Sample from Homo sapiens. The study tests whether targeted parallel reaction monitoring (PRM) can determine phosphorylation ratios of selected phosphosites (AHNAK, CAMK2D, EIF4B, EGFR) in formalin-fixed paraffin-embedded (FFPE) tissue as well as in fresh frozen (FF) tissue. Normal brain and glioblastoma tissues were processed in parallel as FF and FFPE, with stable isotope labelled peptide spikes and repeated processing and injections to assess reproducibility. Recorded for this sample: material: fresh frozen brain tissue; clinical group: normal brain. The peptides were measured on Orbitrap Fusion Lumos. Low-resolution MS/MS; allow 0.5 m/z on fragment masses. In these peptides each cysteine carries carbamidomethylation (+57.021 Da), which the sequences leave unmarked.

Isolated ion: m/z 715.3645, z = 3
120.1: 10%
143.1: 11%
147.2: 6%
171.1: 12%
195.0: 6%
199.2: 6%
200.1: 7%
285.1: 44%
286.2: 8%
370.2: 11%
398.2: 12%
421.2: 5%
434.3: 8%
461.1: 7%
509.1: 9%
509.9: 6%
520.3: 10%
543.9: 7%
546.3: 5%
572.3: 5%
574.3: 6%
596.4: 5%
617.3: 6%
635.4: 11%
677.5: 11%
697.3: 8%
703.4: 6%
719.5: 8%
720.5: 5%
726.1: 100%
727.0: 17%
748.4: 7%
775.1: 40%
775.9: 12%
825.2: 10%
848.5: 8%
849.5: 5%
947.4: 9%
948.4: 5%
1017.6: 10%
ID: GINLPTPPGLS[Phospho]PGDLDVFVR
Confidence: high, 99%
Mods: phosphorylation on S11
Monoisotopic mass: 2143.0715 Da
Bond coverage: 9 of 19
Neutral mass: 2143.072 Da
Order not shown by the fragments: G1-I2, P5-T6, P7-S11, P12-D14, F18-R20
Fragment annotation: 120.1 = F immonium; 143.1 = a2; 171.1 = b2; 285.1 = b3; 370.2 = a4; 398.2 = b4; 421.2 = y3; 520.3 = y4; 543.9 = y10-98^2+; 596.4 = b6; 617.3 = y5-18; 635.4 = y5; 677.5 = y13-98^2+; 726.1 = y13^2+ or y14-98^2+; 748.4 = y6; 775.1 = y14^2+; 825.2 = y16-98^2+ or y15^2+; 1017.6 = y9